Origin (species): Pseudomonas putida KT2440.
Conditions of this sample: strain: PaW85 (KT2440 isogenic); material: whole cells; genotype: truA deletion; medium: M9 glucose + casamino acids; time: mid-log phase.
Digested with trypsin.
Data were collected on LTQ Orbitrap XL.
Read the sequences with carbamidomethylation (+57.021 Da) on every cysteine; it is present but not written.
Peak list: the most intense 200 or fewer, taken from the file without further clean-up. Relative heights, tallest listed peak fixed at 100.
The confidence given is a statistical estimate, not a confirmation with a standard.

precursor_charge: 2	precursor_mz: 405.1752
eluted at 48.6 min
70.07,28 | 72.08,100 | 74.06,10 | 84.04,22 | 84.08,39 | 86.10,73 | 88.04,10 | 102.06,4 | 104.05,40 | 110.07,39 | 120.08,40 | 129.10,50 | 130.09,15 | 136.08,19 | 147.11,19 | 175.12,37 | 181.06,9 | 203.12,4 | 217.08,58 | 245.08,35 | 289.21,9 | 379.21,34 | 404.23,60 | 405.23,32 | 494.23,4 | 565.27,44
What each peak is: 175.12 is y1 +R, 379.21 is y3 +GF, 494.23 is y4 +D, 565.27 is y5 +A, 245.08 is b2 +DE, 88.04 is a1, 217.08 is a2, 84.04 is Imm-E-H2O, 102.06 is Imm-E, 120.08 is Imm-F
Shortlist:
  DEADGFR 95%
PTMs: none | Molecular formula: C33H48N10O14 | Calculated monoisotopic mass: 808.3351 Da | Share of listed intensity explained: 35% | Backbone bonds with an ion: 4 of 6 | From protein: Ribosomal RNA small subunit methyltransferase C (rsmC, Q88PT7) | Protein positions: 319-325 | Organism: Pseudomonas putida